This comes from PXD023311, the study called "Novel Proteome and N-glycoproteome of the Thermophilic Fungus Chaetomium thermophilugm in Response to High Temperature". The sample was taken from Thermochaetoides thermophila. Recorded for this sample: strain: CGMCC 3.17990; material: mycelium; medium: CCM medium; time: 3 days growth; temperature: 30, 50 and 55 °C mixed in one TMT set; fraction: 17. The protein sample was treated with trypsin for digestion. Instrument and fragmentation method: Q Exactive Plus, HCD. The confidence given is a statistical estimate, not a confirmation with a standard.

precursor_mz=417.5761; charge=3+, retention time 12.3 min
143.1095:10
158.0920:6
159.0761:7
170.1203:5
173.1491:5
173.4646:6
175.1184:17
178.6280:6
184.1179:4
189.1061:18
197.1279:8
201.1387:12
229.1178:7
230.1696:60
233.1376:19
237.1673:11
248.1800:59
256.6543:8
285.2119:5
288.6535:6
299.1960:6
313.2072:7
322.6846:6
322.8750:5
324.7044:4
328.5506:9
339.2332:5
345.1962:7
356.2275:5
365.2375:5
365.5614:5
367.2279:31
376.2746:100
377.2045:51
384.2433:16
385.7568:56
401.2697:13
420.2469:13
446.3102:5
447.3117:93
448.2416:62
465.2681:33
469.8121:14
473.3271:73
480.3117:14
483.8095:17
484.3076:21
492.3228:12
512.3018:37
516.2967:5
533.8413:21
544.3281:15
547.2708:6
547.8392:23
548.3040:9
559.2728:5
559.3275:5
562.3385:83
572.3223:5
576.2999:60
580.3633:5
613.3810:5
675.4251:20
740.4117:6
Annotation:
ion	m/z
cleaved tag	230.17
y1	376.27
b1	377.20
b2-CH4SO	384.24
a2	420.25
y2	447.31
b2	448.24
b3-CH4SO	512.30
y3-H2O	544.33
a3	548.30
b3-NH3	559.27
y3	562.34
b3	576.30
y4	675.43
b5-CH4SO	740.41
Assignment: [TMT6plex]-M[Oxidation]AQLDAK[TMT6plex]
Probability: 99%
Modified residues: a TMT 6/10/11-plex tag on the N-terminus, oxidation on M1 and a TMT 6/10/11-plex tag on K7
Molecular formula: C48[13C]8H97N11[15N]2O16S
Matched intensity: 49%
Cleavages seen: 6 of 6
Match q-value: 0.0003
Order not fixed by the main ion series: none